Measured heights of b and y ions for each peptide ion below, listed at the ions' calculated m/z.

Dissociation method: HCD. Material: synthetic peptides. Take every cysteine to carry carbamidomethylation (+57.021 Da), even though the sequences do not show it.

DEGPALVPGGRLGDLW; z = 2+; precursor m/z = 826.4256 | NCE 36
205.097 2 y(1)
245.077 3 b(2)
302.098 3 b(3)
399.151 2 b(4)
470.188 6 b(5)
485.759 1 y(9)++
583.272 5 b(6)
873.458 3 y(8)
970.510 100 y(9)
1069.579 20 y(10)
1182.663 6 y(11)
1253.700 1 y(12)

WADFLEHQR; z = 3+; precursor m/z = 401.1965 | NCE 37
175.119 56 y(1)
220.622 29 y(3)++
258.124 2 b(2)
285.143 3 y(4)++
303.178 50 y(2)
341.685 14 y(5)++
415.219 3 y(6)++
440.236 94 y(3)
508.251 3 y(8)++
569.279 100 y(4)
682.363 56 y(5)
829.432 13 y(6)
944.458 5 y(7)

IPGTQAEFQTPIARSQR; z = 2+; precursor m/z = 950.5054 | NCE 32
175.119 52 y(1)
211.144 4 b(2)
303.178 8 y(2)
390.210 28 y(3)
497.272 8 b(5)
568.309 8 b(6)
602.333 28 y(10)++
697.352 20 b(7)
702.373 12 y(12)++
766.402 8 y(13)++
799.420 4 b(15)++
816.926 12 y(14)++
827.485 16 y(7)
844.420 12 b(8)
845.437 48 y(15)++
863.450 8 b(16)++
893.963 100 y(16)++
972.479 8 b(9)
1073.526 8 b(10)
1203.659 8 y(10)
1332.702 4 y(11)
1403.739 4 y(12)
1510.801 8 b(14)
1725.892 16 b(16)

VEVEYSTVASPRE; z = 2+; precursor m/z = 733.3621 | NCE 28
148.060 33 y(1)
229.118 100 b(2)
328.187 26 b(3)
401.214 25 y(3)
457.229 22 b(4)
488.246 37 y(4)
559.283 53 y(5)
619.307 4 y(11)++
620.293 9 b(5)
658.352 25 y(6)
659.836 6 b(12)++
759.400 31 y(7)
846.432 59 y(8)
1009.495 55 y(9)
1138.537 36 y(10)
1237.606 29 y(11)

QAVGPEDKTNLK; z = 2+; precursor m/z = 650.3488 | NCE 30
147.113 28 y(1)
200.103 46 b(2)
260.197 8 y(2)
299.171 43 b(3)
356.193 6 b(4)
374.240 4 y(3)
472.756 30 y(8)++
475.287 11 y(4)
501.267 66 y(9)++
550.801 54 y(10)++
577.296 5 b(11)++
586.320 16 y(11)++
603.382 20 y(5)
718.409 15 y(6)
825.410 4 b(8)
847.452 6 y(7)
926.458 2 b(9)
944.505 43 y(8)
1001.526 100 y(9)
1040.501 1 b(10)
1100.595 44 y(10)
1153.585 5 b(11)
1171.632 5 y(11)

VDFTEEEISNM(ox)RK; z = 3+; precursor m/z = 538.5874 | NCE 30
147.113 6 y(1)
215.103 39 b(2)
303.214 2 y(2)
382.708 2 y(6)++
447.229 2 y(7)++
450.249 2 y(3)
511.750 17 y(8)++
564.292 7 y(4)
576.272 35 y(9)++
626.796 75 y(10)++
651.324 30 y(5)
700.330 97 y(11)++
757.843 100 y(12)++
764.408 15 y(6)
893.451 13 y(7)
1022.494 14 y(8)
1151.536 8 y(9)
1252.584 5 y(10)

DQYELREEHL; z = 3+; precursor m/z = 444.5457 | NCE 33
132.102 25 y(1)
244.093 37 b(2)
269.161 35 y(2)
342.177 20 y(5)++
398.203 15 y(3)
398.719 68 y(6)++
463.241 100 y(7)++
527.246 6 y(4)
544.772 79 y(8)++
683.347 5 y(5)
796.431 8 y(6)
925.474 5 y(7)